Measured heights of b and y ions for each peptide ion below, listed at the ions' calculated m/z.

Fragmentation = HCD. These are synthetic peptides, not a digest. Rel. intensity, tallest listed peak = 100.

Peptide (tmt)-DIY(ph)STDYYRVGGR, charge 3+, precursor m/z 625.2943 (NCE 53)
  175.119	26 (y1)
  232.140	5 (y2)
  272.669	2 (y5(2+))
  289.162	21 (y3)
  345.197	100 (b1)
  388.230	26 (y4)
  435.733	10 (y7(2+))
  458.281	34 (b2)
  493.246	1 (y8(2+))
  701.311	6 (b3)
  788.343	1 (b4)
  1004.418	2 (b6)

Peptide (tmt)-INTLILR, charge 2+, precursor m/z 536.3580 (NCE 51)
  175.119	100 (y1)
  288.203	13 (y2)
  343.254	44 (b1)
  401.287	6 (y3)
  457.297	76 (b2)
  558.345	87 (b3)
  615.419	3 (y5)
  671.429	17 (b4)
  729.462	5 (y6)

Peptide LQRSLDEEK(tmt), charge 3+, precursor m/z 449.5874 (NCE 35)
  242.150	6 (b2)
  243.145	4 (b4(2+))
  357.201	11 (b6(2+))
  376.276	100 (y1)
  398.251	6 (b3)
  421.722	4 (b7(2+))
  485.283	12 (b4)
  505.318	52 (y2)
  553.306	33 (y7(2+))
  598.367	13 (b5)
  617.335	51 (y8(2+))
  634.361	24 (y3)
  713.394	28 (b6)
  749.388	10 (y4)
  842.437	10 (b7)
  949.504	1 (y6)

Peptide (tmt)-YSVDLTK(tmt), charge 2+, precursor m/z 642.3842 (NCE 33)
  376.276	42 (y1)
  393.234	56 (b1)
  477.323	31 (y2)
  480.266	34 (b2)
  579.334	23 (b3)
  590.407	95 (y3)
  694.361	100 (b4)
  705.434	37 (y4)
  804.503	14 (y5)
  807.445	16 (b5)
  891.535	40 (y6)
  908.493	11 (b6)

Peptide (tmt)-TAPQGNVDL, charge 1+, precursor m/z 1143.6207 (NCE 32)
  331.218	42 (b1)
  402.255	100 (b2)
  499.308	5 (b3)
  517.262	2 (y5)
  627.366	32 (b4)
  684.388	17 (b5)
  742.373	54 (y7)
  798.431	45 (b6)
  813.410	14 (y8)
  897.499	22 (b7)
  1012.526	48 (b8)

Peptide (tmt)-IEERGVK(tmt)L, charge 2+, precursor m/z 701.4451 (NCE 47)
  132.102	5 (y1)
  343.254	92 (b1)
  401.279	16 (y5(2+))
  465.800	16 (y6(2+))
  472.297	100 (b2)
  489.360	56 (y2)
  588.428	10 (y3)
  601.339	51 (b3)
  645.450	54 (y4)
  757.441	27 (b4)
  801.551	9 (y5)
  913.530	18 (b6)
  1059.636	17 (y7)

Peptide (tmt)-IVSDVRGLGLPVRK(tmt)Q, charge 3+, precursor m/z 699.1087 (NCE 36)
  343.254	9 (b1)
  442.323	6 (b2)
  450.279	3 (b6(2+))
  504.334	3 (y2)
  644.382	60 (b4)
  726.472	100 (y11(2+))
  877.036	3 (y14(2+))
  1196.768	3 (y9)

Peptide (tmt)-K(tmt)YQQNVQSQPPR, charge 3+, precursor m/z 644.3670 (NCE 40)
  175.119	31 (y1)
  272.172	14 (y2)
  294.218	16 (b1(2+))
  369.224	55 (y3)
  375.749	17 (b2(2+))
  439.779	46 (b3(2+))
  497.283	10 (y4)
  503.808	39 (b4(2+))
  560.829	100 (b5(2+))
  584.315	27 (y5)
  587.428	17 (b1)
  610.364	43 (b6(2+))
  674.393	31 (b7(2+))
  712.374	41 (y6)
  717.909	20 (b8(2+))
  781.938	5 (b9(2+))
  811.442	22 (y7)
  878.991	12 (b11(2+))
  925.485	33 (y8)
  1006.609	6 (b4)
  1053.544	24 (y9)
  1120.651	7 (b5)
  1181.602	11 (y10)
  1344.666	25 (y11)

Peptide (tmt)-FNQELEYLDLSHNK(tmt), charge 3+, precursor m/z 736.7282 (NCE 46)
  314.192	16 (y3(2+))
  357.708	3 (y4(2+))
  376.276	46 (y1)
  377.239	33 (b1)
  490.319	82 (y2)
  491.282	39 (b2)
  619.340	55 (b3)
  627.378	17 (y3)
  714.410	13 (y4)
  748.383	100 (b4)
  827.494	4 (y5)
  861.467	31 (b5)
  942.521	3 (y6)
  990.509	35 (b6)
  1055.605	1 (y7)
  1153.573	4 (b7)
  1381.684	3 (b9)

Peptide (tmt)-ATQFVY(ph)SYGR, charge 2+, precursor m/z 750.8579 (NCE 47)
  175.119	74 (y1)
  232.140	39 (y2)
  301.207	52 (b1)
  395.204	21 (y3)
  402.255	35 (b2)
  482.236	17 (y4)
  530.314	100 (b3)
  677.382	80 (b4)
  725.265	7 (y5)
  776.450	24 (b5)
  824.334	6 (y6)
  971.402	5 (y7)
  1019.480	6 (b6)
  1200.509	3 (y9)